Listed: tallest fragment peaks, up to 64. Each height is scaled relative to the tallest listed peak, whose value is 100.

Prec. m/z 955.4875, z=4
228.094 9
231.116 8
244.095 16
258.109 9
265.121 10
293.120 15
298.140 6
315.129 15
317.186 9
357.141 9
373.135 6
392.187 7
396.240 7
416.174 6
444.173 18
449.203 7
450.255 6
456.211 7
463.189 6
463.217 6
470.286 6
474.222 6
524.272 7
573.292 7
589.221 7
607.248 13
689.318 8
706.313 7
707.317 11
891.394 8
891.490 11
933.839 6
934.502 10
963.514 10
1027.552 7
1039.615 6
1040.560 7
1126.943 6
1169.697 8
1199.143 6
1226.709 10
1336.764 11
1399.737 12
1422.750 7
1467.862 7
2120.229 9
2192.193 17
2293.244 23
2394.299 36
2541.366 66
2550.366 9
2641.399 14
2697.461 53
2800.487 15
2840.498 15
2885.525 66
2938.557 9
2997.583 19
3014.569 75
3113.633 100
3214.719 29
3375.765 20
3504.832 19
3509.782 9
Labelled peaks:
m/z 244.095: b3
m/z 258.109: int. GAE
m/z 315.129: b4
m/z 416.174: a5
m/z 444.173: b5
m/z 463.217: int. AEYV
m/z 589.221: b6-H2O
m/z 706.313: b7
m/z 1169.697: y12
m/z 1226.709: y13
m/z 1336.764: y14-H2O
m/z 1399.737: y28++
m/z 1467.862: y15
m/z 2192.193: y22
m/z 2293.244: y23
m/z 2394.299: y24
m/z 2541.366: y25
m/z 2697.461: y27
m/z 2885.525: y29
m/z 3014.569: y30
m/z 3113.633: y31
m/z 3375.765: y33
m/z 3504.832: y34
Shortlist:
1) DAGAEYVVESTGVFTTMEKAGAHLQGGAKRVIISAPSA [90%]
Calculated mass: 3817.9309 Da
Precursor error: -2.6 ppm
Matched intensity: 61%
Cleavages seen: 15 of 37
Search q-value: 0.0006
Neutral mass: 3817.921 Da

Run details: Sample conditions: organism: adeno-associated virus (recombinant vector); strain: AAV serotype 5; material: purified recombinant AAV vector preparation. The digesting enzyme was Asp-N. Analysis was carried out on timsTOF fleX MALDI-2.